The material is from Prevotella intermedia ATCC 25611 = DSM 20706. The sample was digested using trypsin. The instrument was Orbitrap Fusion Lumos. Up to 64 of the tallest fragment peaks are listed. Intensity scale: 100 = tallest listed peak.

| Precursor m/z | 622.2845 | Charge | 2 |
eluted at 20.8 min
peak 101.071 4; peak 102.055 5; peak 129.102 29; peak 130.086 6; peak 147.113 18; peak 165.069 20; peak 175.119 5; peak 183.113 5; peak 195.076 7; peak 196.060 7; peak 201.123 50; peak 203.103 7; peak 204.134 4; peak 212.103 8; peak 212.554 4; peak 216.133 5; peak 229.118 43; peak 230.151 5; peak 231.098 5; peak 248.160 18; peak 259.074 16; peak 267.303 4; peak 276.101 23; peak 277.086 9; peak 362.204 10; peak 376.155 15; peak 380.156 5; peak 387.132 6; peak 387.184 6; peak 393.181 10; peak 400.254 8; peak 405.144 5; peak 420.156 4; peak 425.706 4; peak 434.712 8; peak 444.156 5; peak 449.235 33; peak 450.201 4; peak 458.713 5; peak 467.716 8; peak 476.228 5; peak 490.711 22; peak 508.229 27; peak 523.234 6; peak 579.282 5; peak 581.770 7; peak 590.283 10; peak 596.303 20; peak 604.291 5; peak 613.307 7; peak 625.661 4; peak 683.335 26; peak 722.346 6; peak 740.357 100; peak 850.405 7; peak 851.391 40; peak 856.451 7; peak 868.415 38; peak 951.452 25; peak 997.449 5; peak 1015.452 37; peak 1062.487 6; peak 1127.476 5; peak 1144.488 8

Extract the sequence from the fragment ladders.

Converting the precursor at m/z 622.2845 (2+) to neutral mass gives 1242.554 Da.

y series, C-terminal residue first, counted from water plus a proton (19.018):
y1 147.113: +128.095 = K
y2 248.160: +101.047 = T
y3 362.204: +114.044 = N
y4 449.235: +87.031 = S
y5 596.303: +147.068 = F
y6 683.335: +87.032 = S
y7 740.357: +57.022 = G
y8 868.415: +128.058 = Q
y9 1015.452: +147.037 = M(+15.99)
y10 1144.488: +129.036 = E
From the last y ion to the intact peptide (MH+): 99.07 = V

b ions in order from the N-terminus, measured from a proton (1.007):
b2 229.118: +228.111 = a gap that could be D + L/I, or E + V, or M + P
b3 376.155: +147.037 = M(+15.99)

It matches VEM[+15.9949]QGSFSNTK, which is 1242.555 Da by calculation.

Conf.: very strong, 99%
Ion assignments: y_1 +K = 147.113, y_2 +T = 248.160, y_3 +N = 362.204, y_4 +S = 449.235, y_5 +F = 596.303, y_6 +S = 683.335, y_7 +G = 740.357, y_8 +Q = 868.415, y_8++ = 434.712, y_9 +M[+15.9949] = 1015.452, y_9++ = 508.229, y_10 +E = 1144.488, b_2 +VE = 229.118, b_3 +M[+15.9949] = 376.155, y_1-H2O = 129.102, y_1-NH3 = 130.086, y_2-H2O = 230.151, y_5-NH3 = 579.282, y_7-H2O = 722.346, y_8-H2O = 850.405, y_8-NH3 = 851.391, y_8-H2O++ = 425.706, y_9-CH4SO = 951.452, y_9-H2O = 997.449, y_9-CH4SO++ = 476.228, y_10-NH3 = 1127.476, a_2 = 201.123, p-CH4SO++ = 590.283, internal-EM[+15.9949]-H2O = 259.074, internal-M[+15.9949]Q = 276.101, internal-EM[+15.9949] = 277.086, internal-EM[+15.9949]Q-H2O = 387.132, internal-EM[+15.9949]Q = 405.144, internal-M[+15.9949]QGS = 420.156, internal-FSNT = 450.201, Q immonium = 101.071, E immonium = 102.055